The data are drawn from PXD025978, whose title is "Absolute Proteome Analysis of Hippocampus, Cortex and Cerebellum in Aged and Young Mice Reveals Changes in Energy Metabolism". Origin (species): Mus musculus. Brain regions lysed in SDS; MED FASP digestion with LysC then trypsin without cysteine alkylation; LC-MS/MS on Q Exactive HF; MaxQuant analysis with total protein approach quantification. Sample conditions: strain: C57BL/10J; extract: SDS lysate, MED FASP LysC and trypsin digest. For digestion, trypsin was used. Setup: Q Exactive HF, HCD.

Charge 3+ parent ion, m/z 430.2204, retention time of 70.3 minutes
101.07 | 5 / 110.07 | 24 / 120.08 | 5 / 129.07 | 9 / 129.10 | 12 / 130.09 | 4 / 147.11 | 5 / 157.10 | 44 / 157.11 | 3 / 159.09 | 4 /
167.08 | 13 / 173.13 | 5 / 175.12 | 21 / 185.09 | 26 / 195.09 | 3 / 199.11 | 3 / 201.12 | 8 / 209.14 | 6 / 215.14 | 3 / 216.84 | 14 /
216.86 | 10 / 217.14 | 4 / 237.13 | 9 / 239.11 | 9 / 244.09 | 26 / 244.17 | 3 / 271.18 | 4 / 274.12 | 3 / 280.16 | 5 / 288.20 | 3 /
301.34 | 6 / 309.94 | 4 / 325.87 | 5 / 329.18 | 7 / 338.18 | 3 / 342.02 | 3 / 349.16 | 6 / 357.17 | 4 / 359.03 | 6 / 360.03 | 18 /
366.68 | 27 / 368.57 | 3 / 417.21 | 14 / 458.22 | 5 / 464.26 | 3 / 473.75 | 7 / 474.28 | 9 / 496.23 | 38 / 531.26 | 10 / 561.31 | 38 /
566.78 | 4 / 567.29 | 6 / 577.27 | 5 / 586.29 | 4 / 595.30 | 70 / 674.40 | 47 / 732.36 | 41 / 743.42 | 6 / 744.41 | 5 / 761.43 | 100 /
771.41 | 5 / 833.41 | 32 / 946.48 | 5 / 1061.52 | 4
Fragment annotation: 175.12 is y1 +R; 349.16 is y3 +CA; 496.23 is y4 +F; 595.30 is y5 +V; 732.36 is y6 +H; 366.68 is y6++; 833.41 is y7 +T; 417.21 is y7++; 946.48 is y8 +L; 473.75 is y8++; 1061.52 is y9 +D; 531.26 is y9++; 566.78 is y10++ +A; 157.10 is b2 +VG; 586.29 is y11-H2O++; 129.10 is a2; 101.07 is internal GA-CO; 129.07 is internal GA; 209.14 is internal HV-CO; 215.14 is internal LT; 237.13 is internal HV; 239.11 is internal TH; 244.09 is internal GAD; 338.18 is internal THV; 357.17 is internal GADL; 110.07 is H immonium; 120.08 is F immonium
Best hit: VGADLTHVFCAR
Conf.: confident, 99%
Lower-ranked matches: none close
Modified residues: none | Molecular formula: C56H89N17O16S | Calculated mass: 1287.6394 Da | Precursor error: -0.0 ppm | Intensity explained: 53% | Bond coverage: 9 of 11 | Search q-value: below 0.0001 | Stretches of unproven order: V1-G2, C10-A11